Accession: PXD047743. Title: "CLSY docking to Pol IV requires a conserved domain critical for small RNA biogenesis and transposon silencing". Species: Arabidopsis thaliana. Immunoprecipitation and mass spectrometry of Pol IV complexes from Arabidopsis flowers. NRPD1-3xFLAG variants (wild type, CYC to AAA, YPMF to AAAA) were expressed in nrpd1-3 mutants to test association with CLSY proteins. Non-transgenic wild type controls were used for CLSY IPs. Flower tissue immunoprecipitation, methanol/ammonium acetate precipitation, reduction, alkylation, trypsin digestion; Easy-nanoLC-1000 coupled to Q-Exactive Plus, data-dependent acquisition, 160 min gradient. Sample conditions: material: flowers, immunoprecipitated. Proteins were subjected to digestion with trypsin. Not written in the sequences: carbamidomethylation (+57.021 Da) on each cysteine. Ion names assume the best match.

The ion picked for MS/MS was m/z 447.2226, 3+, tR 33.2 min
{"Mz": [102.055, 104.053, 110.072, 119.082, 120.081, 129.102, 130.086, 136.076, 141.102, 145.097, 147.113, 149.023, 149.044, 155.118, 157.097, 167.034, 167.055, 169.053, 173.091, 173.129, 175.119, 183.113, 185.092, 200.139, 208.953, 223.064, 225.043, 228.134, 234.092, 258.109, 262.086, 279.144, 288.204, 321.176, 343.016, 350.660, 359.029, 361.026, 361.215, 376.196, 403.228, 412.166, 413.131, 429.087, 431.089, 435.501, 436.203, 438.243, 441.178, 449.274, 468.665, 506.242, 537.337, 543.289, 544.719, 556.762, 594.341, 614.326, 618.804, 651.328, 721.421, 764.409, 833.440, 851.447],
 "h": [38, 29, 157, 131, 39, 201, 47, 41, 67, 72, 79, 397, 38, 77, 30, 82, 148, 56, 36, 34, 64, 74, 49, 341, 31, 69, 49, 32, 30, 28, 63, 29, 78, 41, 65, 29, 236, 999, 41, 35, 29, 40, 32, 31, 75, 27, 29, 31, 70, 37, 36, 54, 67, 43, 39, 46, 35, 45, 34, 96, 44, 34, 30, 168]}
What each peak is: 200.139 a2, 129.102 y1-18, 851.447 y8, 651.328 y6, 147.113 y1, 506.242 y9^2+, 130.086 y1-17, 556.762 y10^2+, 321.176 y3, 449.274 y4, 764.409 y7, 228.134 b2, 833.440 y8-18
Proposed peptides:
  NITCSLSDKSSK: 0.99
PTMs: only the fixed ones; Elemental formula: C53H94N16O22S; Precursor error: +0.8 ppm; Explained intensity: 23%; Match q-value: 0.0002; Order taken from the database: N1-I2, S7-D8